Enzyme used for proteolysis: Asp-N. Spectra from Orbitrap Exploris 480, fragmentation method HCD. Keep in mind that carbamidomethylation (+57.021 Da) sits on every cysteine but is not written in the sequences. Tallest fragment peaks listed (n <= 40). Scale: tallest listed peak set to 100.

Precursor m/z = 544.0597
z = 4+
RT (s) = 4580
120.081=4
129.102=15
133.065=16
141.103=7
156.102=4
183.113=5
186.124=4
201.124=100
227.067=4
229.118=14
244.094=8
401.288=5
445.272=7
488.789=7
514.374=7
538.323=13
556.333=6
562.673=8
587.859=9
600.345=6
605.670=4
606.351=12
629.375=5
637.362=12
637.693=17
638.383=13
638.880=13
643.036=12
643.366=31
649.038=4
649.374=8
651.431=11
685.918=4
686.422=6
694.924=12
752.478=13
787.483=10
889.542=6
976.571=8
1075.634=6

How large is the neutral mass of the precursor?
2172.210 Da, obtained as 4 × (m/z − 1.00728).

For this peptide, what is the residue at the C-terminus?
Leucine or isoleucine (L/I)

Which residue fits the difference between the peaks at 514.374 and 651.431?
The residue matching the gap of 137.057 is histidine (H), residue mass 137.059.

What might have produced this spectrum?
DLQDQGKLTVVSHTHIRLI (confident)

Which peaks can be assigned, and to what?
{"186.12": "internal GK", "201.12": "a2", "229.12": "b2", "244.09": "internal QD", "401.29": "y3", "445.27": "y7++", "488.79": "y8++", "514.37": "y4", "538.32": "y9++", "587.86": "y10++", "606.35": "y16+++", "629.38": "y11-H2O++", "638.38": "y11++", "638.88": "y11++ M+1", "649.04": "y17+++", "649.37": "y17+++ M+1", "651.43": "y5", "685.92": "y12-H2O++", "686.42": "y12-H2O++ M+1", "694.92": "y12++", "752.48": "y6", "787.48": "y14++", "889.54": "y7", "976.57": "y8", "1075.63": "y9"}